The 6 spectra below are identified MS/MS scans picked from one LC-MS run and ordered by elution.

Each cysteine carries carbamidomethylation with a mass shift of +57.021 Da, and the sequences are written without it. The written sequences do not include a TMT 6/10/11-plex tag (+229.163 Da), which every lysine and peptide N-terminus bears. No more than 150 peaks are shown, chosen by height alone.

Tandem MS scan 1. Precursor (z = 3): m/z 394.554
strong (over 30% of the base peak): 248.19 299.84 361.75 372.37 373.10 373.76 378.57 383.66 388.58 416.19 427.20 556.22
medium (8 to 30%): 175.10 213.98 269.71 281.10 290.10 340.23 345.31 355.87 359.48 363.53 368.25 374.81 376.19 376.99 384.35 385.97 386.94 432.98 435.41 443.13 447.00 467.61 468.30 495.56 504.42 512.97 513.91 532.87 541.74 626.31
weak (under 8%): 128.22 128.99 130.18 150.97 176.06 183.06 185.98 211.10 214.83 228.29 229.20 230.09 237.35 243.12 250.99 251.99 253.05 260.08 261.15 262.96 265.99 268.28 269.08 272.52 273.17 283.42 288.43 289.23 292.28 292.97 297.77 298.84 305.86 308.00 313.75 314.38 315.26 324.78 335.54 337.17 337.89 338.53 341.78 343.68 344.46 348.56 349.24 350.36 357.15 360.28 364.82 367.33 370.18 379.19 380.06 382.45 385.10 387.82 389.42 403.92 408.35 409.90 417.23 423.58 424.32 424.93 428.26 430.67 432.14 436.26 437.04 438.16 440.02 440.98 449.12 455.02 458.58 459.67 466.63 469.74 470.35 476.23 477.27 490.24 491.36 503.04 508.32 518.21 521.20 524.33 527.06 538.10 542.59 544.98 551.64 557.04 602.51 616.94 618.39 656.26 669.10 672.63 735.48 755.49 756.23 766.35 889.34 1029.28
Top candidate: VSPLEHDR
Estimated confidence: 99%
Modifications: only the fixed ones | Theoretical neutral mass: 1180.6403 Da | Share of listed intensity explained: 30% | Taxon: Paratrimastix pyriformis
Fragment annotation:
383.66  y6^2
388.58  prec-H2O^3
378.57  b5^2
556.22  y4
416.19  b2
427.20  y3
447.00  b6^2
290.10  y2
269.71  y4-H2O^2
175.10  y1
504.42  b7^2
626.31  b4
755.49  b5
428.26  y3+i
417.23  b2+i
766.35  y6
557.04  y4+i

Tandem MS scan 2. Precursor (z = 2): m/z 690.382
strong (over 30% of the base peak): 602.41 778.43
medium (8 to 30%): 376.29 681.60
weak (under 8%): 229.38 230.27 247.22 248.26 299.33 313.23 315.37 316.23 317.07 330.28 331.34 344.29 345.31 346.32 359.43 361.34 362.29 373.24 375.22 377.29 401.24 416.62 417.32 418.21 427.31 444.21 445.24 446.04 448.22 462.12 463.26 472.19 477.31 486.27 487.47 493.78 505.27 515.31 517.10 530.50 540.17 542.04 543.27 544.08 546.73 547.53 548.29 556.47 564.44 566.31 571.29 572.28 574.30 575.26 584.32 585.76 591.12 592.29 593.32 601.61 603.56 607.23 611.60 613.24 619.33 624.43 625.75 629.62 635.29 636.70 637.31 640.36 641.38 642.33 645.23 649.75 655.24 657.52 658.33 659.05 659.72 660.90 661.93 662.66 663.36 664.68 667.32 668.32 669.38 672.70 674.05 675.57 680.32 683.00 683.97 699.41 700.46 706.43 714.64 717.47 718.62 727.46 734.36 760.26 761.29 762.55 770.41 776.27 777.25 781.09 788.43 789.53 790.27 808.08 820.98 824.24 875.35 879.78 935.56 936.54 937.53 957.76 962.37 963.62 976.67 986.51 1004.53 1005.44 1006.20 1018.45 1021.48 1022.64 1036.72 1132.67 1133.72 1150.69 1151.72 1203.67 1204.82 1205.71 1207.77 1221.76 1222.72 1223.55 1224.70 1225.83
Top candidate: NTFADPEK
Estimated confidence: 99%
Modifications: only the fixed ones | Theoretical neutral mass: 1378.7498 Da | Share of listed intensity explained: 82% | Taxon: Paratrimastix pyriformis
Fragment annotation:
778.43  b5
602.41  y3
681.60  prec-H2O^2
376.29  y1
603.56  y3+i
592.29  b3
663.36  b4
445.24  b2
344.29  b1
1004.53  b7
935.56  y6
761.29  b5-NH3
1036.72  y7
788.43  y5
717.47  y4
377.29  y1+i
1005.44  b7+i
593.32  b3+i
718.62  y4+i
936.54  y6+i
789.53  y5+i

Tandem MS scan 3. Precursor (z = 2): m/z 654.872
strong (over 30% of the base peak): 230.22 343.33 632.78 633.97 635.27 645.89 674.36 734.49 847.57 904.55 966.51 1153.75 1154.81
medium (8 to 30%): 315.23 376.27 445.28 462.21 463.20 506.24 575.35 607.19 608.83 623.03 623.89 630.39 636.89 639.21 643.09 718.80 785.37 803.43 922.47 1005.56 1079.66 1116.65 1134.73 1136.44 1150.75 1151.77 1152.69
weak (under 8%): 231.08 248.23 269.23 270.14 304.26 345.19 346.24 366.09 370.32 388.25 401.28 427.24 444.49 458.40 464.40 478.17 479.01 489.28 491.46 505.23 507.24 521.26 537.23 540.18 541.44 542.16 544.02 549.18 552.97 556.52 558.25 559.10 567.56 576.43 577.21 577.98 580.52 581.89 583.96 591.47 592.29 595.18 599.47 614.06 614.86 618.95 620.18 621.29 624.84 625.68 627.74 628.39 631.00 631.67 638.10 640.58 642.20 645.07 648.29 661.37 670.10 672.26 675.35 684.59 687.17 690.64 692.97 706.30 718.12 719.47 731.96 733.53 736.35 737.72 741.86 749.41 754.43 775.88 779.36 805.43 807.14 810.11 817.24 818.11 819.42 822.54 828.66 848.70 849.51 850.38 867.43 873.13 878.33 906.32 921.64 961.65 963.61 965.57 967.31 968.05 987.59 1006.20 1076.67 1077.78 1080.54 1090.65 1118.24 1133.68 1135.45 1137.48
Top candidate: LYEVIGTER
Estimated confidence: 99%
Modifications: only the fixed ones | Theoretical neutral mass: 1307.7288 Da | Share of listed intensity explained: 45% | Taxon: Paratrimastix pyriformis
Fragment annotation:
645.89  prec-H2O^2
966.51  y8
635.27  b3
734.49  b4
847.57  b5
674.36  y6
343.33  b1
904.55  b6
1134.73  b8
803.43  y7
575.35  y5
315.23  a1
506.24  b2
462.21  y4
445.28  y4-NH3
1116.65  b8-H2O
1005.56  b7
785.37  y7-H2O
967.31  y8+i
987.59  b7-H2O
675.35  y6+i
576.43  y5+i
848.70  b5+i
507.24  b2+i
388.25  y3-NH3
304.26  y2

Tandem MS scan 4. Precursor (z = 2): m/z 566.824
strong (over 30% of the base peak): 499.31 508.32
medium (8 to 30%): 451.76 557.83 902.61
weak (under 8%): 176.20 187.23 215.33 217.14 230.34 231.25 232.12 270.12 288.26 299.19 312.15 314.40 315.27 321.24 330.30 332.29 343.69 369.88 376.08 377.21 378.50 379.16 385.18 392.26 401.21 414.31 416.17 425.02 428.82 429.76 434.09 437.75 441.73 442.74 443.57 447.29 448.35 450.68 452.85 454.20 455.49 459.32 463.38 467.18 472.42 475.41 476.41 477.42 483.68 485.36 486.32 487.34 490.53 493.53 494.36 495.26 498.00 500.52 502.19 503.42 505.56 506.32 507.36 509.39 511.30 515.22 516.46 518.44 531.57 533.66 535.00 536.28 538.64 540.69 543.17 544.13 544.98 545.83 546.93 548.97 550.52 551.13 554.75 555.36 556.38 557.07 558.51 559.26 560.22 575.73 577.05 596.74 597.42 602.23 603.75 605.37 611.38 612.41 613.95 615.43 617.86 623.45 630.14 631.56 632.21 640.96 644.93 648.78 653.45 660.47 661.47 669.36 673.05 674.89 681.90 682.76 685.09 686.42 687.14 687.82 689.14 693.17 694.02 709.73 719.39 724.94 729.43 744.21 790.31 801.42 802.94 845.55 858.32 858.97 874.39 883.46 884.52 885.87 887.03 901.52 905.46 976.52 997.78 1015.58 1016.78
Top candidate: IASNADTIV
Estimated confidence: 90%
Modifications: only the fixed ones | Theoretical neutral mass: 1131.6338 Da | Share of listed intensity explained: 10% | Taxon: Paratrimastix pyriformis
Fragment annotation:
902.61  b7
557.83  prec-H2O^2
884.52  b7-H2O

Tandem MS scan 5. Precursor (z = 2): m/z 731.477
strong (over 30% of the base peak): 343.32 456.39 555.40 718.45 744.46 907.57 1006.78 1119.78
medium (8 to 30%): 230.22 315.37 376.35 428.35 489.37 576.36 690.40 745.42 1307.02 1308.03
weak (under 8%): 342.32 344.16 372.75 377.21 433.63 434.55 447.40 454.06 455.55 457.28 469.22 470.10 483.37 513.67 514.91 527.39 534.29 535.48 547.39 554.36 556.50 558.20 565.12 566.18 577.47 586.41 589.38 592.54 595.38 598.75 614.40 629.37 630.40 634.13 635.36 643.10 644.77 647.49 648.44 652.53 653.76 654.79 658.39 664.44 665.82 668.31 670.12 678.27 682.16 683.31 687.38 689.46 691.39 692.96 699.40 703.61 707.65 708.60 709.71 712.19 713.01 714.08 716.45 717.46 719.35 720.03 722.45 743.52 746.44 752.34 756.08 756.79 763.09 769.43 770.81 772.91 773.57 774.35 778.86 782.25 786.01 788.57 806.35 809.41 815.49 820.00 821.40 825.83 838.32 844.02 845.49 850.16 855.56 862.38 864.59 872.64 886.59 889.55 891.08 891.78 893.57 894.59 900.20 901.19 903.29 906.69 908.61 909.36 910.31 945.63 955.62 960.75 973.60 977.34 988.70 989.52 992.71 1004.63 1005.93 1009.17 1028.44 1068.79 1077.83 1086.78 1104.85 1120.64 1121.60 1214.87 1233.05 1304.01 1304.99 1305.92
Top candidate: LIVYPASLK
Estimated confidence: 99%
Modifications: only the fixed ones | Theoretical neutral mass: 1460.9372 Da | Share of listed intensity explained: 71% | Taxon: Paratrimastix pyriformis
Fragment annotation:
744.46  y5
555.40  b3
718.45  b4
907.57  y6
1006.78  y7
456.39  b2
343.32  b1
1119.78  y8
376.35  y1
576.36  y3
315.37  a1 or y4-H2O^2
745.42  y5+i
428.35  a2
489.37  y2
647.49  y4
527.39  a3
719.35  b4+i
973.60  b7
886.59  b6
908.61  y6+i
1068.79  b8-H2O
1086.78  b8
457.28  b2+i
1120.64  y8+i
556.50  b3+i
889.55  y6-H2O
629.37  y4-H2O
377.21  y1+i
577.47  y3+i
648.44  y4+i

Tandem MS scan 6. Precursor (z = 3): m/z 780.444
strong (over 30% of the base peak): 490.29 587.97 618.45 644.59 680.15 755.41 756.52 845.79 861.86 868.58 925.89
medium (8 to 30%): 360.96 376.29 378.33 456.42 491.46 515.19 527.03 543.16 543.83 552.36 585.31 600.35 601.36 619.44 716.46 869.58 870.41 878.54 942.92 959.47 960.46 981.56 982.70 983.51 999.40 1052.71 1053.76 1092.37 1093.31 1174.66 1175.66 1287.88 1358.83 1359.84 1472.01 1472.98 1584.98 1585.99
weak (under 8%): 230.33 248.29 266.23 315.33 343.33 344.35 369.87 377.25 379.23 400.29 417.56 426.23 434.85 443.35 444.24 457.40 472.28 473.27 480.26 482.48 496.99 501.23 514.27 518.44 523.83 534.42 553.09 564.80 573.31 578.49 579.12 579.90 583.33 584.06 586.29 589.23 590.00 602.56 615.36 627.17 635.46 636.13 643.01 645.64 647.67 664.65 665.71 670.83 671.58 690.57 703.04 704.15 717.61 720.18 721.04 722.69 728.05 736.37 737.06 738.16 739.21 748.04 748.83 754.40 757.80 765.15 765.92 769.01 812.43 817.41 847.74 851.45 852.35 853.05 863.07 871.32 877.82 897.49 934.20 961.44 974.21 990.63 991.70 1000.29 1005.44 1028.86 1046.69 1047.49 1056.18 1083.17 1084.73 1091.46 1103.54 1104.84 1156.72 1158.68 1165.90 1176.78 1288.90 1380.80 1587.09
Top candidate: LIEMENSGALALLHQNK
Estimated confidence: 99%
Modifications: only the fixed ones | Theoretical neutral mass: 2338.3084 Da | Share of listed intensity explained: 66% | Taxon: Paratrimastix pyriformis
Fragment annotation:
755.41  y4
618.45  y3
587.97  b9^2
680.15  b11^2
925.89  b15^2
490.29  y2
756.52  y4+i
644.59  b10^2
868.58  y5
861.86  b14^2
845.79  b5
378.33  y4^2
619.44  y3+i
982.70  b16^2
869.58  y5+i
999.40  y16^2
1174.66  b9
585.31  b3
601.36  y3-NH3
491.46  y2+i
981.56  y6
552.36  b8^2
942.92  y15^2
1584.98  b13
376.29  y1
1472.01  b12
716.46  b4
1052.71  y7
600.35  y3-H2O
959.47  b6
1359.84  b11+i
456.42  b2
1358.83  b11
1287.88  b10
1053.76  y7+i
1472.98  b12+i
527.03  y7^2
1046.69  b7
343.33  b1
1288.90  b10+i
586.29  b3+i
748.04  y12^2
315.33  a1
1103.54  b8
717.61  b4+i
377.25  y1+i
1047.49  b7+i
457.40  b2+i
1380.80  y11
1165.90  y8

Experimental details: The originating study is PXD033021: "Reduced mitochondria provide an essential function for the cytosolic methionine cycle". Sample organism: Paratrimastix pyriformis. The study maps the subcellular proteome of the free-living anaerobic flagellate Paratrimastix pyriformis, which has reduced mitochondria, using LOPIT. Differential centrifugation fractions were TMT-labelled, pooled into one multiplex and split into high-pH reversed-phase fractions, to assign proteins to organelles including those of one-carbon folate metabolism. Sample conditions: material: cells; tmt channels: differential centrifugation subcellular fractions (LOPIT). Cleaved with trypsin. The peptide ions were fragmented by CID; the mass spectrometer was Orbitrap Fusion. Fragment m/z values are accurate only to about 0.5.